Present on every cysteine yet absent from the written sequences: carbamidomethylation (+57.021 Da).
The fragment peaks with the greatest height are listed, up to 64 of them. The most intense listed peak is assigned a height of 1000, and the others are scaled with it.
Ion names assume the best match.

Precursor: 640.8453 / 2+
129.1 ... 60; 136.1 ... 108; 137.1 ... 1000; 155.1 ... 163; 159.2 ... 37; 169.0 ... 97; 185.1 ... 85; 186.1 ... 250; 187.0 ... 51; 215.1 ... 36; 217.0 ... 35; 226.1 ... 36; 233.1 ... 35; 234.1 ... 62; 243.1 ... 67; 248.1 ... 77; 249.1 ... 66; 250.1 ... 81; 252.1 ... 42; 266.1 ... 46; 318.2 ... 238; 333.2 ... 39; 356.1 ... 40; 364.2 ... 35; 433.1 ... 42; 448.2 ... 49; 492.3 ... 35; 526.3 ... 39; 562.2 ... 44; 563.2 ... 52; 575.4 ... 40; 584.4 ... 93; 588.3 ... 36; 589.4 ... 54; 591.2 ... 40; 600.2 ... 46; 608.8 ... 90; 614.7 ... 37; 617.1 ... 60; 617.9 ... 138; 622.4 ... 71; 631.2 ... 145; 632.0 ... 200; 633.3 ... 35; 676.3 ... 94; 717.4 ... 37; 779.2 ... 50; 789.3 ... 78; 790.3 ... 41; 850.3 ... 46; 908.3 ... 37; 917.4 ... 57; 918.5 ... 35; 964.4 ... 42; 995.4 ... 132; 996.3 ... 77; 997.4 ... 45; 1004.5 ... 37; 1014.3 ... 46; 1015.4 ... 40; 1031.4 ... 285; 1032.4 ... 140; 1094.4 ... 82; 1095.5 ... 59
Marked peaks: 137.1 [y1-H2O], 1031.4 [y8], 318.2 [y2], 632.0 [prec-H2O(2+)], 155.1 [y1], 1032.4 [y8+i], 136.1 [immonium Y], 676.3 [y5], 584.4 [y9(2+)], 250.1 [b2], 789.3 [y6], 917.4 [y7], 1014.3 [y8-NH3], 562.2 [y4], 433.1 [y3], 790.3 [y6+i], 588.3 [b5-NH3], 364.2 [b3], 492.3 [b4], 918.5 [y7+i], 233.1 [b2-NH3]
Hits:
1. LK[Label:13C(6)15N(2)]NQLNEDYK[Label:13C(6)15N(2)] - 99%
Modified residues: a heavy SILAC label on K2 and a heavy SILAC label on K10
Precursor error: +1.4 ppm
Backbone bonds with an ion: 9 of 9
From protein: Ubiquitin carboxyl-terminal hydrolase 48 (USP48, Q86UV5)
Protein positions: 567-576
Species: Homo sapiens

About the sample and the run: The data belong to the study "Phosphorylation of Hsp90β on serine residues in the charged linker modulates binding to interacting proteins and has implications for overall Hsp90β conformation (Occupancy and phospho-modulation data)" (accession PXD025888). Sample from Homo sapiens. Tandem mass spectra were obtained on Orbitrap Fusion. Fragment m/z values are accurate only to about 0.5.